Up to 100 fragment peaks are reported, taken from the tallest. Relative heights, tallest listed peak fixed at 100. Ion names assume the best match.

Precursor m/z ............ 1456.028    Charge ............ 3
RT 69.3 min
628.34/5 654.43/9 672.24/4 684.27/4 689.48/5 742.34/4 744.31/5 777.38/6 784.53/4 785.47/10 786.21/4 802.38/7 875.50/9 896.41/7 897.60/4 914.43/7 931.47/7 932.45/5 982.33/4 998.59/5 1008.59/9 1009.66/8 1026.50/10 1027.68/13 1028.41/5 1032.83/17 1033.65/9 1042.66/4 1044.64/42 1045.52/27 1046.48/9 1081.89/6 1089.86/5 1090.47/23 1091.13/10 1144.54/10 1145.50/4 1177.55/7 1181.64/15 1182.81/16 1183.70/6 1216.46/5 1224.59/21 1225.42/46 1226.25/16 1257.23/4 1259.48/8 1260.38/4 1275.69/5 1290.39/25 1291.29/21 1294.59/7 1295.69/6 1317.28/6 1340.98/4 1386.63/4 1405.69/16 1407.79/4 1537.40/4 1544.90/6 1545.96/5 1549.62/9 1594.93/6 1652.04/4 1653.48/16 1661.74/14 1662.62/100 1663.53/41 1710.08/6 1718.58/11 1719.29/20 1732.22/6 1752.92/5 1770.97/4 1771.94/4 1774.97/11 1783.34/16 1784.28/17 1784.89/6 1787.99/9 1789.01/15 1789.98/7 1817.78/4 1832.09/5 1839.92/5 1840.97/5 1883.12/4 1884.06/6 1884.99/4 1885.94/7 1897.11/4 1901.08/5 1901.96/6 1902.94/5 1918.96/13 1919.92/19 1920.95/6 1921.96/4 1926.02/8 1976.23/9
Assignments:
777.38 → y6
1181.64 → y10
1407.79 → y12
1544.90 → y13
1032.83 → y18^2
1224.59 → y22^2
1290.39 → y23^2
1718.58 → y31^2
1783.34 → y32^2
689.48 → b7
802.38 → b8
1787.99 → b17
1918.96 → b18
628.34 → y5-H2O
785.47 → b8-NH3
1770.97 → b17-NH3
1026.50 → b10-H2O or y9-H2O
1027.68 → y9-NH3 or b10-NH3
1044.64 → y9 or b10
1661.74 → y30^2 or b31^2
1545.96 → y13 iso1
1771.94 → b17-NH3 iso1
Assignment: TTDVTGNIELPEGTEMVMPGDN(+0.98)TTMSVHLIHPVAMEEQLK
Certainty: about even
Close rivals: TTDVTGNIELPEGTEMVMPGDNTTMSVHLIHPVAMEEQ(+0.98)LK [less likely]
Neutral mass: 4365.062 Da

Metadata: Source species: Cutibacterium granulosum DSM 20700. The digestion used trypsin. The instrument in this experiment was Orbitrap Fusion Lumos; ions were fragmented by CID. Fragment m/z values are accurate only to about 0.5.